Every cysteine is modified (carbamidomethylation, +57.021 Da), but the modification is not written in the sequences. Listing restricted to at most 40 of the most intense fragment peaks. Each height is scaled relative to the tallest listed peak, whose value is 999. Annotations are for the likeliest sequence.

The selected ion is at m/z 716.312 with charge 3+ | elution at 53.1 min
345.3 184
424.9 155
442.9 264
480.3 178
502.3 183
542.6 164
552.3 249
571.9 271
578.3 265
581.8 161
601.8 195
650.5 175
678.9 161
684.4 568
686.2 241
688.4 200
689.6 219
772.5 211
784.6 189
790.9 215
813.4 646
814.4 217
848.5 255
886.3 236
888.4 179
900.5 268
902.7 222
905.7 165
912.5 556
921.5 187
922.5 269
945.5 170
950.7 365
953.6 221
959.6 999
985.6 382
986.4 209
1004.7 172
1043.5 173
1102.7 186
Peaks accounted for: nothing assigned
Leading candidate: unknown
Neutral mass: 2145.914 Da

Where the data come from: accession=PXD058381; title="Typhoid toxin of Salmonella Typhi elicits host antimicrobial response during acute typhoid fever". The sample was sourced from Homo sapiens. Recorded for this sample: material: blood plasma, immunodepleted of 14 abundant proteins. Digestion: trypsin. Precursors were fragmented using CID; instrument: LTQ Orbitrap Elite. MS2 resolution: low (0.5 m/z tolerance).